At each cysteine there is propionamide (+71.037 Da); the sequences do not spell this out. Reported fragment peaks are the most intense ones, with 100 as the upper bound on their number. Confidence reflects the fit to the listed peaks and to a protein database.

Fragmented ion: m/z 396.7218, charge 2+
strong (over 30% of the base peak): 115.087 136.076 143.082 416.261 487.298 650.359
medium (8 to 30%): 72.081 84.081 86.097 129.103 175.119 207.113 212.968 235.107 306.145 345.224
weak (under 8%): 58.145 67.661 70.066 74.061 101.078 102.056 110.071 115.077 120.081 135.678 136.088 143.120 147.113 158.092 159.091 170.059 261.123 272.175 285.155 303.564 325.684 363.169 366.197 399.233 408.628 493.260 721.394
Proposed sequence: AAYAAGIR [almost certain, 99%]
PTMs: none
Elemental formula: C35H57N11O10
Mass error: +0.1 ppm
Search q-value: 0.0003
Peak annotations: 86.097: Imm-L/I | 115.087: a2 | 136.076: Imm-Y | 143.082: b2 | 158.092: y1-NH3 | 175.119: y1 | 207.113: internal AY-CO | 235.107: internal AY | 306.145: b3 | 325.684: y6 2+ | 345.224: y3 | 363.169: internal YAAG | 399.233: y4-NH3 | 416.261: y4 | 487.298: y5 | 650.359: y6 | 721.394: y7

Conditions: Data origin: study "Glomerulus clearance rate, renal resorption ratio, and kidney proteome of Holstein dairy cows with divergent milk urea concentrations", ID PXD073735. The analysed material came from Bos taurus. Recorded for this sample: strain: German Holstein; material: kidney cortex and medulla; medium: total mixed ration, 15% crude protein. Protease used: trypsin. Instrument | Q Exactive HF.